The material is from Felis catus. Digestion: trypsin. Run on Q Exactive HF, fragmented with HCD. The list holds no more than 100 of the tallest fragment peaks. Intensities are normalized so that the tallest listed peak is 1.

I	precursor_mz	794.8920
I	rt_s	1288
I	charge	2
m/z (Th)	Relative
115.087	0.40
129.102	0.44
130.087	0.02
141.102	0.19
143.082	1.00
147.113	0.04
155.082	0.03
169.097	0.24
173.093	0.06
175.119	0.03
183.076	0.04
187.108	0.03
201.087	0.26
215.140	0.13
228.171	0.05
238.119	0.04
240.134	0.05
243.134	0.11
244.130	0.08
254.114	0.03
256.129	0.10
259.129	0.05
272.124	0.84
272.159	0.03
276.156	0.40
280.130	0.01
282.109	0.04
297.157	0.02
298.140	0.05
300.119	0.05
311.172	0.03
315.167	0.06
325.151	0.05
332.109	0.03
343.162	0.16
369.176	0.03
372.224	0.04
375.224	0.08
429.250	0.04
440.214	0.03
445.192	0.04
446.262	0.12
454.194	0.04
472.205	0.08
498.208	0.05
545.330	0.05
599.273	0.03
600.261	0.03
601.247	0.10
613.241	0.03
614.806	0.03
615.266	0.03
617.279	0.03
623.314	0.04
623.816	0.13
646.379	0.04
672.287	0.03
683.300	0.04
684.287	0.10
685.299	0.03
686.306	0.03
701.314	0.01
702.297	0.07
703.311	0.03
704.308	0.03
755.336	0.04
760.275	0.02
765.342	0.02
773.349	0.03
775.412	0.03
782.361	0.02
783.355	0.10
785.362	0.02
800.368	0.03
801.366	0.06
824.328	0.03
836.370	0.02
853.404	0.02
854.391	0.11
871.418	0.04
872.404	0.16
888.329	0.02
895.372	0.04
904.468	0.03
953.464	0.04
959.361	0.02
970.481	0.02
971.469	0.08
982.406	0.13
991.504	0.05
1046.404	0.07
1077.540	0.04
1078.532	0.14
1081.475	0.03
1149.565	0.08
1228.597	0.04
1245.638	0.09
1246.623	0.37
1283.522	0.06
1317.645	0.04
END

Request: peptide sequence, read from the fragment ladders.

The precursor ion (m/z 794.8920, charge 2+) has a neutral mass of 1587.769 Da.

Start at 19.018 (water plus a proton) and follow the y series from the C-terminus:
y2 276.156: +257.138 = possibly E + K, or R + T
y3 375.224: +99.068 = V
y4 446.262: +71.038 = A
y5 545.330: +99.068 = V
y6 646.379: +101.049 = T
y8 904.468: +258.089 = tentatively E + E
y9 991.504: +87.036 = S
y10 1078.532: +87.028 = S
y11 1149.565: +71.033 = A
y12 1246.623: +97.058 = P
y13 1317.645: +71.022 = A
MH+ - last y ion: 271.13 = possibly D + R

b ladder as read from the N-terminus, with a proton (1.007) as the base:
b2 143.082: +142.075 = tentatively A + A
b3 272.124: +129.042 = E
b4 343.162: +71.038 = A
b5 440.214: +97.052 = P

Sequence with mass gaps: [142.075 Da]EAPASS[258.089 Da]TVAV[257.138 Da].

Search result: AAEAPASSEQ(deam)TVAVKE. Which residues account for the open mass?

The gap of 142.075 is AA, calculated 142.074.
The gap of 258.089 is EQ(deam), calculated 258.085.
The gap of 257.138 is KE, calculated 257.138.
Whole peptide: calculated 1587.763 Da, measured 1587.769.

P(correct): 99%
Peaks accounted for: 143.082 [b2], 272.124 [b3], 115.087 [a2], 276.156 [y2], 1246.623 [y12], 201.087 [internal-AE], 169.097 [internal-AP], 141.102 [internal-AP-CO], 343.162 [b4], 1078.532 [y10], 623.816 [y12 2+], 446.262 [y4], 256.129 [internal-PAS], 601.247 [internal-PASSEQ(deam)], 244.130 [a3], 472.205 [internal-PASSE], 1149.565 [y11], 375.224 [y3], 315.167 [a4], 173.093 [internal-AE-CO], 240.134 [internal-APA], 228.171 [internal-VK], 991.504 [y9], 545.330 [y5], 259.129 [y2-NH3], 298.140 [internal-EAP], 325.151 [b4-H2O], 646.379 [y6], 183.076 [internal-AE-H2O], 238.119 [internal-PAS-H2O], 1317.645 [y13], 1228.597 [y12-H2O], 254.114 [b3-H2O], 272.159 [internal-TVA], 904.468 [y8], 614.806 [y12-H2O 2+], 440.214 [b5], 369.176 [internal-AEAP], 280.130 [internal-EAP-H2O]